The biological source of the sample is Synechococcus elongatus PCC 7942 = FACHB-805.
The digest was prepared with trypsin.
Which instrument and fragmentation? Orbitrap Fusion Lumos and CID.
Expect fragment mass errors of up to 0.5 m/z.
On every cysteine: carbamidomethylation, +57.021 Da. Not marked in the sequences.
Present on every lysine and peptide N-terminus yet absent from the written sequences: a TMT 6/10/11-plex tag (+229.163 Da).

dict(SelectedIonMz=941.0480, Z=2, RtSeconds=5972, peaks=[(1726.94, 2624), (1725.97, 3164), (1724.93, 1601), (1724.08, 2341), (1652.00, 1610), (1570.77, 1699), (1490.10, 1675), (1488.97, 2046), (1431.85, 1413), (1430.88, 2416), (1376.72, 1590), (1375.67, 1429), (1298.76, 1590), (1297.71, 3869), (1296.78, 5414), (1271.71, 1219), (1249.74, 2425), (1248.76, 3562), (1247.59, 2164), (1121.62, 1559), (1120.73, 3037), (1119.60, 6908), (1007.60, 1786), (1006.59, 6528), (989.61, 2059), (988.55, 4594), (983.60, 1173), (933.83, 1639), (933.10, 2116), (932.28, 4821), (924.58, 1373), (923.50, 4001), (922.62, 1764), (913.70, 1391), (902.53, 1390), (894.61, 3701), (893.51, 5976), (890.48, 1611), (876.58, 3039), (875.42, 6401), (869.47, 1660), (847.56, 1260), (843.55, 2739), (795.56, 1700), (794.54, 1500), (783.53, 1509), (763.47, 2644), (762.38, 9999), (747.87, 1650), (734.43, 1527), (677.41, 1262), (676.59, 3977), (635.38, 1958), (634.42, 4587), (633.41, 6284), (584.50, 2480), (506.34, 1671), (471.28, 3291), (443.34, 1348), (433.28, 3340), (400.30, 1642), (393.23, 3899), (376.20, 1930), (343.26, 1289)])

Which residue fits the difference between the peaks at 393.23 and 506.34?
Here the gap is 113.11, a match for leucine or isoleucine (L/I) with its residue mass of 113.08.

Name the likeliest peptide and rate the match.
1. YLQQLIMESLGK [0.99]

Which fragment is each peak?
[(376.20, "y1"), (433.28, "y2"), (633.41, "y4"), (893.51, "y6"), (1006.59, "y7"), (1247.59, "y9"), (1375.67, "y10"), (1488.97, "y11"), (393.23, "b1"), (506.34, "b2"), (875.42, "b5"), (988.55, "b6"), (1248.76, "b8"), (734.43, "a4"), (847.56, "a5"), (762.38, "b4 or y5"), (1119.60, "y8 or b7"), (932.28, "prec-H2O++"), (876.58, "b5 isotope"), (894.61, "y6 isotope"), (989.61, "b6 isotope"), (1007.60, "y7 isotope"), (1249.74, "b8 isotope"), (1490.10, "y11 isotope")]

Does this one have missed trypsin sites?
Missed sites: 0.

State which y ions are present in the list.
y1, y2, y4, y6, y7, y9, y10 and y11.